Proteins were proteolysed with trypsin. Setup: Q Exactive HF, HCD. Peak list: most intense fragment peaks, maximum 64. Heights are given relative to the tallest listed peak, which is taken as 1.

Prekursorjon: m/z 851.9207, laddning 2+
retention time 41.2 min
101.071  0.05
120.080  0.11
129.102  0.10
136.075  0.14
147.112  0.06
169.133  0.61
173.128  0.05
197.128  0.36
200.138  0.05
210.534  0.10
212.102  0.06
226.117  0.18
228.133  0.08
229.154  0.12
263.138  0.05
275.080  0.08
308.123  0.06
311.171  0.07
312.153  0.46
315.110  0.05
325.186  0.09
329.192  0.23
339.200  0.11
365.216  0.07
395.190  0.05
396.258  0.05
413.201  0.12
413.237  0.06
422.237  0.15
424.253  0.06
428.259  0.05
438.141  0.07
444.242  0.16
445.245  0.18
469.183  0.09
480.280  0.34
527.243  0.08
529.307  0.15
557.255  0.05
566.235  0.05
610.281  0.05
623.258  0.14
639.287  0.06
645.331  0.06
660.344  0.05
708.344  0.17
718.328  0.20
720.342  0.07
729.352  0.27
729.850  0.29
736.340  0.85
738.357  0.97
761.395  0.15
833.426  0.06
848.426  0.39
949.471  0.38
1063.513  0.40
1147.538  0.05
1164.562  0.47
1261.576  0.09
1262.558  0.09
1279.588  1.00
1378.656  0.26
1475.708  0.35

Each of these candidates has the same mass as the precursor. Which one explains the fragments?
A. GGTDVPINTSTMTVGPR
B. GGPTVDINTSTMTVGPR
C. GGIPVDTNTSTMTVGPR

C = GGIPVDTNTSTMTVGPR.

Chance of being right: 99%
Labelled peaks: internal PV-CO at 169.13; internal PV at 197.13; a(3) at 200.14; b(3) at 228.13; internal PVD at 312.15; b(4) at 325.19; y(3) at 329.19; a(5) at 396.26; internal PVDT at 413.20; b(5) at 424.25; y(4) at 428.26; internal PVDTN at 527.24; y(5) at 529.31; y(6) at 660.34; y(14)-H2O^2 at 729.35; y(14)-NH3^2 at 729.85; y(14)^2 at 738.36; y(7) at 761.40; y(8) at 848.43; y(9) at 949.47; y(10) at 1063.51; y(11)-NH3 at 1147.54; y(11) at 1164.56; y(12)-H2O at 1261.58; y(12)-NH3 at 1262.56; y(12) at 1279.59; y(13) at 1378.66; y(14) at 1475.71